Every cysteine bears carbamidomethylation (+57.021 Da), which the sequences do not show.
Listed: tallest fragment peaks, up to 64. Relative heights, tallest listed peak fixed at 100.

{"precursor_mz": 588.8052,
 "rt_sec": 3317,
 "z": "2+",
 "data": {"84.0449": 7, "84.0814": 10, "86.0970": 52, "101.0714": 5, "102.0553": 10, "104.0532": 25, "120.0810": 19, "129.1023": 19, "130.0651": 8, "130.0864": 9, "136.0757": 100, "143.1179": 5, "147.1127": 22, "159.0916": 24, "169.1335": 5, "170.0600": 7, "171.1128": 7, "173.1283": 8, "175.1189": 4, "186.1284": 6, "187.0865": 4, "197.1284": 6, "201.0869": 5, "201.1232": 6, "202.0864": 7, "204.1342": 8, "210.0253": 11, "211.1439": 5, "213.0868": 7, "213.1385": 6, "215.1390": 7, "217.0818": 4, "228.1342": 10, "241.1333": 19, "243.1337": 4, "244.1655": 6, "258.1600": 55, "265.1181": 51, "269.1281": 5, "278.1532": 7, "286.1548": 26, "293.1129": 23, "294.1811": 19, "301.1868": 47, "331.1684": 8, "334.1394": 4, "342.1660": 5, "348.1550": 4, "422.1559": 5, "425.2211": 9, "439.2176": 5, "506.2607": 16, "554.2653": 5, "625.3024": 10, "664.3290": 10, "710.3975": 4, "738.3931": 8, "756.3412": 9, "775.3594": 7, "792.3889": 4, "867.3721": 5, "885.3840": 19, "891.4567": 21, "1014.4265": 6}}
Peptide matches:
1. WVVQGTPDFK [almost certain]
Modifications: none
Calculated mass: 1175.5975 Da
Precursor mass error: -1.4 ppm
Share of listed intensity explained: 32%
Cleavages seen: 6 of 9
Protein match: Ubiquitin-activating enzyme E1 C-terminal domain-containing protein (PLOB_00003964, A0ABN8QA51)
Residues: 911-920
Organism: Porites lobata
Observed mass: 1175.596 Da
Peak assignments: 147.1127 y(1), 294.1811 y(2), 506.2607 y(4), 664.3290 y(6), 792.3889 y(7), 891.4567 y(8), 286.1548 b(2), 129.1023 y(1)-H2O, 130.0864 y(1)-NH3, 775.3594 y(7)-NH3, 258.1600 a(2), 84.0449 imm Q-NH3, 84.0814 imm K-NH3, 101.0714 imm Q, 120.0810 imm F, 159.0916 imm W

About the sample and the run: This one is from Porites lobata. Sample details: material: coral fragment; extract: host S9 post-mitochondrial protein fraction, tryptic digest. Proteins were subjected to digestion with trypsin. The peptide ions were fragmented by HCD; the mass spectrometer was Q Exactive.